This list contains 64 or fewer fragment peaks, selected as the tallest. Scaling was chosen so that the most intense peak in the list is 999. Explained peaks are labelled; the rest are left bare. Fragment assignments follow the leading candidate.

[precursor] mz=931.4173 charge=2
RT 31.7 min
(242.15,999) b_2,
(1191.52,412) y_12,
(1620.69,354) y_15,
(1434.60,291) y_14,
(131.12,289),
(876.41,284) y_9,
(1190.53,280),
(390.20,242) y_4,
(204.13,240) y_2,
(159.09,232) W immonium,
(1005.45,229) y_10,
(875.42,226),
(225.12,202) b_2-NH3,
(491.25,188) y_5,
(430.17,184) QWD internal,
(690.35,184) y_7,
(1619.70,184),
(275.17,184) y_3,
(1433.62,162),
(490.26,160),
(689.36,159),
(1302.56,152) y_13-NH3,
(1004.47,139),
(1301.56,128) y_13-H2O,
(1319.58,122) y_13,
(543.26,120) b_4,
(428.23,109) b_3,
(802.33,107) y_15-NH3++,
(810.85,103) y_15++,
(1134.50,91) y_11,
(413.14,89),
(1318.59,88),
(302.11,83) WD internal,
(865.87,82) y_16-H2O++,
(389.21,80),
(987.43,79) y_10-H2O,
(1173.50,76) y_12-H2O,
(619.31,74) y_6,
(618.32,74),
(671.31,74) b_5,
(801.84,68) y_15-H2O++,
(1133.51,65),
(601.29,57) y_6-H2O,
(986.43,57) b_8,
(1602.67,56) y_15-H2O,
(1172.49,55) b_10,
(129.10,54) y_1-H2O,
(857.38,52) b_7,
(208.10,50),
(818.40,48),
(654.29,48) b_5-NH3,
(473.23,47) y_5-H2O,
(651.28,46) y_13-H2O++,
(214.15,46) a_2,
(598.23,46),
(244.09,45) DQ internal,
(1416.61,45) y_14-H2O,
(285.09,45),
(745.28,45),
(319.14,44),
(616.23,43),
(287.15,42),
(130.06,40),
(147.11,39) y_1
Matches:
1. LQWDQGEEGEAQTN(+0.98)AGK | 0.85
Modified residues: deamidation on N14 | Theoretical neutral mass: 1860.8126 Da | Precursor error: +4.0 ppm | Share of listed intensity explained: 73% | Neutral mass: 1860.820 Da | Order not fixed by the main ion series: L1-Q2, G9-E10

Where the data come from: Taxon: Paracoccus denitrificans SD1. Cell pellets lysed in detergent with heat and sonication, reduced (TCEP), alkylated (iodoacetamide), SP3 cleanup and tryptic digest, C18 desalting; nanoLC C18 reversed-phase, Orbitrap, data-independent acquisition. Experimental condition: material: cells. Enzyme: trypsin. Acquisition: HCD on Orbitrap Exploris 480.